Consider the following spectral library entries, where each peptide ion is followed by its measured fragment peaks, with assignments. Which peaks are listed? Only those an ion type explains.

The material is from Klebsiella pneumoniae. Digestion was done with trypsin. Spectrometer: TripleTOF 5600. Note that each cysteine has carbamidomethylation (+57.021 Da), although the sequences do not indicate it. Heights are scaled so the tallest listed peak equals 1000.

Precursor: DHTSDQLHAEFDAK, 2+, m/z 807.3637
129.102 188 y1-H2O
130.087 104 y1-NH3
147.113 150 y1
209.104 37 internal-HA
218.150 346 y2
225.099 178 a2
235.083 84 b2-H2O
239.114 35 internal-HT
253.093 1000 b2
333.176 85 y3
336.130 160 b3-H2O
354.142 149 b3
423.158 35 b4-H2O
480.247 103 y4
556.199 69 b5
609.281 40 y5
680.325 131 y6
684.261 42 b6
797.346 44 b7
817.387 129 y7
1260.591 88 y11
1361.644 69 y12
ID confidence: 0.99